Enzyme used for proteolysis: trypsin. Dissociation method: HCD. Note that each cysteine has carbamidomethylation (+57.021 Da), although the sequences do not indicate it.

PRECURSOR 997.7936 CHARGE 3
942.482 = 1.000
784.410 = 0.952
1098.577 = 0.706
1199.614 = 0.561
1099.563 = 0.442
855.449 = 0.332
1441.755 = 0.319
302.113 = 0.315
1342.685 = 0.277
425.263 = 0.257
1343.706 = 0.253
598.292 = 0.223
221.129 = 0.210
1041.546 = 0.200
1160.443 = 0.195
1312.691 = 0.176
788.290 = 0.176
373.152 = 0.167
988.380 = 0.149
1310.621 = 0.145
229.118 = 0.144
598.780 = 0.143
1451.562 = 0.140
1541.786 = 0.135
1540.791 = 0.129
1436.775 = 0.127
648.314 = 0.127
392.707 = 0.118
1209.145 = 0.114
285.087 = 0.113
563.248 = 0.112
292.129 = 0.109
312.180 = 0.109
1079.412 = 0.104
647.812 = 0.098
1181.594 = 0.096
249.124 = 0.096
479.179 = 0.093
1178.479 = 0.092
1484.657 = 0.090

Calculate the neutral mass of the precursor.
M = (m/z − 1.00728) × 3 = 2990.359 Da.

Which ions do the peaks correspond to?
312.18,y2 +HR
425.26,y3 +I
784.41,y6 +PFD
392.71,y6²⁺
855.45,y7 +A
942.48,y8 +S
1041.55,y9 +V
1098.58,y10 +G
1199.61,y11 +T
1312.69,y12 +L
1441.76,y13 +E
1540.79,y14 +V
302.11,b2 +WD
373.15,b3 +A
988.38,b9
1160.44,b11 +GD
1451.56,b13 +YQ
1181.59,y11-H2O
229.12,internal VE
292.13,internal YQ
1541.79,y14+i

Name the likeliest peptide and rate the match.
{"WDAPDCGSVGDYQVELTGVSAPFDIHR": 0.99}

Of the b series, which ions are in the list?
b2, b3, b9, b11 and b13.

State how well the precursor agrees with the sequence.
The deviation from the calculated m/z of 997.7908 is +2.8 ppm.

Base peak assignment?
The signal at m/z 942.482 corresponds to y8, namely the last 8 residues (SAPFDIHR), charge 1+.